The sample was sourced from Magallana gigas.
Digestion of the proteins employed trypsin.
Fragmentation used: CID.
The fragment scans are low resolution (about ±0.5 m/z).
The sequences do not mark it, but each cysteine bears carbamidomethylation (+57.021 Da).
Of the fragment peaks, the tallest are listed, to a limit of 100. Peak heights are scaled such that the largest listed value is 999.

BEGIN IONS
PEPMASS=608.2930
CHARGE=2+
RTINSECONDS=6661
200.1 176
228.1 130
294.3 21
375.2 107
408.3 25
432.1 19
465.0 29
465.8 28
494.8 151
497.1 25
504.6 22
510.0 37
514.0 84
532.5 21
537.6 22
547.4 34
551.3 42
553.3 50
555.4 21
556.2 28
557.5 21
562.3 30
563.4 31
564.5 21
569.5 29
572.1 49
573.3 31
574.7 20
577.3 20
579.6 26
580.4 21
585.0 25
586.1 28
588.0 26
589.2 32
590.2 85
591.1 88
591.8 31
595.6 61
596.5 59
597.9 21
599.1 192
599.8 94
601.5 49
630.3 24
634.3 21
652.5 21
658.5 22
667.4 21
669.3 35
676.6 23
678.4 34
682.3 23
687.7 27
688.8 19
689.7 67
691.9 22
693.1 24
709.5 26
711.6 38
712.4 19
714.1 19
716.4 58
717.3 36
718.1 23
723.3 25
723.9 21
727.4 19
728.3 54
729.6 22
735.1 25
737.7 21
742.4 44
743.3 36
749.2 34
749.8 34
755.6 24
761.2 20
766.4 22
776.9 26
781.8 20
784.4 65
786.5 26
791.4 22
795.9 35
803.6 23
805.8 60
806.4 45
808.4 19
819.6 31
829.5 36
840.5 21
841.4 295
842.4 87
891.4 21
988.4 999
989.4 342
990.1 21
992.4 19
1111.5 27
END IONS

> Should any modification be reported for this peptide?
Modifications to report: none.

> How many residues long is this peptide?
10 residues.

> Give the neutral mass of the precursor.
1214.571 Da, calculated as (m/z − 1.00728) × 2.

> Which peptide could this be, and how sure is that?
NIFGDNFNFK, very strong, 99%

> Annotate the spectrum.
294.3 -> y2, 408.3 -> y3, 555.4 -> y4, 669.3 -> y5, 784.4 -> y6, 841.4 -> y7, 988.4 -> y8, 494.8 -> y8(2+), 228.1 -> b2, 375.2 -> b3, 808.4 -> b7, 766.4 -> y6-H2O, 791.4 -> b7-NH3, 200.1 -> a2, 599.1 -> p-H2O(2+), 842.4 -> y7+i, 989.4 -> y8+i

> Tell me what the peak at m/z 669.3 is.
Ion: y5. m/z: 669.3. Corresponds to the last 5 residues (NFNFK), charge 1+.

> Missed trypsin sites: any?
No, none.